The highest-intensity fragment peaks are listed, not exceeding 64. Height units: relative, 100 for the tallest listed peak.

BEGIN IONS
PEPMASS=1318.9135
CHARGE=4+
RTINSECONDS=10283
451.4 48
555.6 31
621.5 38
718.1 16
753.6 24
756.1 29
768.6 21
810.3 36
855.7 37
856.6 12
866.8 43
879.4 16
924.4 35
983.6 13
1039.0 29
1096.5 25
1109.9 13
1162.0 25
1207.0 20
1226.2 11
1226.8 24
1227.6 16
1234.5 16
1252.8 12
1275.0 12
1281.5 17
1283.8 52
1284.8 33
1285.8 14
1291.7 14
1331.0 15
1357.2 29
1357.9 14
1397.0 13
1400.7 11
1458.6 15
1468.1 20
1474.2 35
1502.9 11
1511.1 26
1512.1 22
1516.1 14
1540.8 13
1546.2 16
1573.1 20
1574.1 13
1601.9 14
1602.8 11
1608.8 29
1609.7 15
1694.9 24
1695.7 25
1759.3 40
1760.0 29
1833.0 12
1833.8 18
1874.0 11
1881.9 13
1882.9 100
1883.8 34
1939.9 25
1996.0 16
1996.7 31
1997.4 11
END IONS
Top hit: (tmtpro)-TASIK(tmtpro)PEVALLDTQDMENM(ox)SDDDGWEFVNLGDQQSFGIK(tmtpro)
Estimated confidence: favoured
Next best: (tmtpro)-TASIK(tmtpro)PEVALLDTQDM(ox)ENMSDDDGWEFVNLGDQQSFGIK(tmtpro) [outside chance]
The site of the modification is ambiguous.
Organism: Homo sapiens
Precursor neutral mass: 5271.625 Da
Annotation (first sequence): 451.4 = y1, 555.6 = b5^2+, 621.5 = y3, 718.1 = b8^2+, 753.6 = b9^2+, 756.1 = y11^2+, 768.6 = y4, 810.3 = b10^2+, 855.7 = y5, 856.6 = y5 isotope, 866.8 = b11^2+, 924.4 = b12^2+, 983.6 = y6, 1039.0 = b14^2+, 1096.5 = b15^2+, 1109.9 = b5, 1162.0 = b16^2+, 1207.0 = b6, 1226.2 = b17^2+, 1226.8 = y8, 1281.5 = y20^2+, 1283.8 = y9, 1284.8 = y9 isotope, 1357.2 = b19^2+, 1397.0 = y10, 1573.1 = b23^2+, 1881.9 = b28^2+, 1996.0 = b30^2+

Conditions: The sample analysed here came from Homo sapiens. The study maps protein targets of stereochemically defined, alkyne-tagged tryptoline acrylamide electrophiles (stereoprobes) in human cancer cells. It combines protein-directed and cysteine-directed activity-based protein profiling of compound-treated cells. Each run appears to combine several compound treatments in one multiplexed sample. Sample details: strain: Ramos; material: cells. Digestion was done with trypsin. The technique used to fragment the peptides was CID. Low-resolution MS/MS; allow 0.5 m/z on fragment masses.